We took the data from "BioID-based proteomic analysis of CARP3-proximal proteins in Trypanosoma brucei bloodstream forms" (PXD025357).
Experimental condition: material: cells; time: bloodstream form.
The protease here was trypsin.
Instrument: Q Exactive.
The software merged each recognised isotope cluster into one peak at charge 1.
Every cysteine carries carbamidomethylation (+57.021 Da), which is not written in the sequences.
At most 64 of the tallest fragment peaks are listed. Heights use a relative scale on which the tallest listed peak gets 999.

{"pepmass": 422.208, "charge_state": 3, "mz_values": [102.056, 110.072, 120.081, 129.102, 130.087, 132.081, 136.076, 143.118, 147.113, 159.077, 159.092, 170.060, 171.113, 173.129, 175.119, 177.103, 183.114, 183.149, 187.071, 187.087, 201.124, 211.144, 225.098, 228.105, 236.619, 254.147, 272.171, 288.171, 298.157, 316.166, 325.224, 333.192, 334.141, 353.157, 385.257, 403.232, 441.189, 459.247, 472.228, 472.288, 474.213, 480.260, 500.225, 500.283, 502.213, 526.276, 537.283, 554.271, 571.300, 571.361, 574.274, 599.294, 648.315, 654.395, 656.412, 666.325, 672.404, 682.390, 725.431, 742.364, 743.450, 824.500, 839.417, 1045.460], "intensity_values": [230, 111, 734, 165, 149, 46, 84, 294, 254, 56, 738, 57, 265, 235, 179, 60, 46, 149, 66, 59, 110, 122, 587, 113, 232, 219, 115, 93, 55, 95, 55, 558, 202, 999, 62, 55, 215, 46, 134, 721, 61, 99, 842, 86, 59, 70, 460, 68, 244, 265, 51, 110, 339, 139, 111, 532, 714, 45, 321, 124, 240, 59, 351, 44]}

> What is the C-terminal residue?
It is lysine (K).

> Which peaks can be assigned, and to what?
102.06: immonium E
110.07: immonium H
120.08: immonium F
129.10: y1-H2O
130.09: y1-NH3
147.11: y1
159.08: int. EG-CO
159.09: immonium W
187.07: int. EG
225.10: b2
316.17: y2-NH3
333.19: y2
334.14: int. EGF
353.16: b3
472.23: a4
480.26: y3
500.23: b4
537.28: y4
571.30: a5
599.29: b5
648.32: y5-H2O
666.33: y5

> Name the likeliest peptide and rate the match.
SHQFVEGFWK
Chance of being right: 0.99

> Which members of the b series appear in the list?
b2, b3, b4 and b5.

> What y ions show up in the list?
y1, y2, y3, y4 and y5.

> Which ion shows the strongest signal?
Identity of m/z 353.157: b3 - the first 3 residues (SHQ), charge 1+.

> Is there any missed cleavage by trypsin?
No missed sites.